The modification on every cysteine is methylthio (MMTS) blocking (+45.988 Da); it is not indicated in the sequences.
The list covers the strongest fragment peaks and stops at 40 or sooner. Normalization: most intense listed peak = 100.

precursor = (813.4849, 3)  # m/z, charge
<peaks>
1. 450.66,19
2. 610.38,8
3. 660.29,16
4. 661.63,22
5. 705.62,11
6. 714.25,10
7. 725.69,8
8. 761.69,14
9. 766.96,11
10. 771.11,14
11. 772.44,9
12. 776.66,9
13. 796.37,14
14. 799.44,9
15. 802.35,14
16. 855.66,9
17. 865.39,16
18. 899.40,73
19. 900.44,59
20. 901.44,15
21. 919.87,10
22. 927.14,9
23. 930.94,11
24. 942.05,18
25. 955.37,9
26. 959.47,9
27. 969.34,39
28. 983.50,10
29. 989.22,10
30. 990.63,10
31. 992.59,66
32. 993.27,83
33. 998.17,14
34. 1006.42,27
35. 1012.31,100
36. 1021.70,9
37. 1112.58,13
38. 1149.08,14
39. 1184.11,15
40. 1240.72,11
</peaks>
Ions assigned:
661.63 → y12++
714.25 → b13++
725.69 → y13++
799.44 → b7-H2O
802.35 → y7
899.40 → y8
942.05 → y17++
989.22 → y18-H2O++ or b9
998.17 → y18++
1012.31 → y9
1112.58 → y20++
Possible peptides:
1) QSEVIFLATKPLVIPTVLQDVK (fairly confident)
Modifications: none | Formula: C114H192N26O32 | Mass error: +5.4 ppm | Bonds covered: 8 of 21 | Observed mass: 2437.433 Da | Stretches of unproven order: Q1-S2, E3-V4, F6-T9, P11-V13, T16-K22

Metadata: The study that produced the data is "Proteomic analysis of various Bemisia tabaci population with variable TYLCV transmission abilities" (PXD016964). The material is from Bemisia tabaci. Experimental condition: material: whole adult insects; medium: cotton seedlings. The protease here was trypsin. The data come from LTQ Orbitrap Velos. Fragment masses are of low resolution, good to about 0.5 m/z.